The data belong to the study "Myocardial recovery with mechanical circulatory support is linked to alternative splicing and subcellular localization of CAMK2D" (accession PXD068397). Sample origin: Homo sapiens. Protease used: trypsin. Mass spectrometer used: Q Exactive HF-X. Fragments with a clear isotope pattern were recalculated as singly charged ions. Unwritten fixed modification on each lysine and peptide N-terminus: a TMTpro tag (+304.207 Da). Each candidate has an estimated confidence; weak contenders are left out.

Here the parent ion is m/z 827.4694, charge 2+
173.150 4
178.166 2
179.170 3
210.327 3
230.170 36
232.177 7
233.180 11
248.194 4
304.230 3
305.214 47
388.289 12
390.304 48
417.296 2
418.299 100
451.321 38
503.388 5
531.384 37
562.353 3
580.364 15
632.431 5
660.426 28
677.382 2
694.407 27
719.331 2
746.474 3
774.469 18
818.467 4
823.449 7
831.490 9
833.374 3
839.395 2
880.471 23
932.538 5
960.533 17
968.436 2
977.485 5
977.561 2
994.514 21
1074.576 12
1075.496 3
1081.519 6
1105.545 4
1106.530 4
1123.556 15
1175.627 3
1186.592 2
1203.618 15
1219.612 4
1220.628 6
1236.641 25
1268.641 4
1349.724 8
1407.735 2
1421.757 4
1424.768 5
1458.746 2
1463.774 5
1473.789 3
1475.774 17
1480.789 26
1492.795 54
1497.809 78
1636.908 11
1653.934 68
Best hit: IIENGENEK
Match confidence: firm, 99%
Alternatives: none close
Calculated monoisotopic mass: 1652.9230 Da | Error: +0.7 ppm | Protein match: Oligoribonuclease, mitochondrial (REXO2, Q9Y3B8) | Protein's organism: Homo sapiens | Neutral mass: 1652.924 Da | Residues the ladder does not order: none
Identified fragments: 305.21 [intact tag], 390.30 [a1], 418.30 [b1], 451.32 [y1], 503.39 [a2], 531.38 [b2], 562.35 [y2-H2O], 580.36 [y2], 632.43 [a3], 660.43 [b3], 677.38 [y3-NH3], 694.41 [y3], 746.47 [a4], 774.47 [b4], 818.47 [prec-H2O++], 823.45 [y4], 831.49 [b5], 880.47 [y5], 932.54 [a6], 960.53 [b6], 977.49 [y6-NH3], 994.51 [y6], 1074.58 [b7], 1105.55 [y7-H2O], 1106.53 [y7-NH3], 1123.56 [y7], 1175.63 [a8], 1186.59 [b8-NH3], 1203.62 [b8], 1219.61 [y8-NH3], 1236.64 [y8], 1653.93 [prec]